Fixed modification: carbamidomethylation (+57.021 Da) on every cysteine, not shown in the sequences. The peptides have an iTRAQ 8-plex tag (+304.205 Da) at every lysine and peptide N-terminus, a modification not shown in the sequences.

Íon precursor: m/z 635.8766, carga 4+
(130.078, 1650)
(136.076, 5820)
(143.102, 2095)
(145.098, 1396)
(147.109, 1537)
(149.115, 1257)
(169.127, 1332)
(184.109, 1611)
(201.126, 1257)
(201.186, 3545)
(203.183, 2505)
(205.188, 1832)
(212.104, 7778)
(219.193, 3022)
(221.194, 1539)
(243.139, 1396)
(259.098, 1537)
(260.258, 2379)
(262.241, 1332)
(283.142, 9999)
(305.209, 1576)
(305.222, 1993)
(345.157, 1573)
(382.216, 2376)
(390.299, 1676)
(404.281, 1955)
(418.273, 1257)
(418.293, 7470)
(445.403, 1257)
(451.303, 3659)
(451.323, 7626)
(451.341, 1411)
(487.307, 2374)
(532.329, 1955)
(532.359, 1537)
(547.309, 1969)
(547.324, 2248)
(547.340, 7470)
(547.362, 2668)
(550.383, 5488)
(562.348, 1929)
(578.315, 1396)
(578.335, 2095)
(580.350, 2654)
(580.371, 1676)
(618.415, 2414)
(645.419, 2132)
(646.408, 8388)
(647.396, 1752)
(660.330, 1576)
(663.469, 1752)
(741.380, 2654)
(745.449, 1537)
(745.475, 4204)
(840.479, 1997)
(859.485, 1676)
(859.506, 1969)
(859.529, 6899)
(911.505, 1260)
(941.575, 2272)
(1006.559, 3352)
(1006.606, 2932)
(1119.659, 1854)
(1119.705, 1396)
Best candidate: IEVVNFLVPNAVYDIVK
How sure: 99%
Modified residues: only the fixed ones; Theoretical neutral mass: 2539.4875 Da; Intensity explained: 45%; Species: Felis catus; Neutral mass: 2539.477 Da
Marked peaks:
y1 451.323
y2 550.383
y3 663.469
y5 941.575
b1 418.293
b2 547.340
b3 646.408
b4 745.475
b5 859.529
b6 1006.606
b7 1119.659
y7-H2O^2 547.324
a1 390.299
a3 618.415
PNA internal 283.142
immonium Y 136.076

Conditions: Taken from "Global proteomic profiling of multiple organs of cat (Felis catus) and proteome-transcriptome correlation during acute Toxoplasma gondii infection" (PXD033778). organism=Felis catus. Recorded for this sample: time: 7 days post-infection. Proteolysis: trypsin. Tandem mass spectra were obtained on TripleTOF 5600.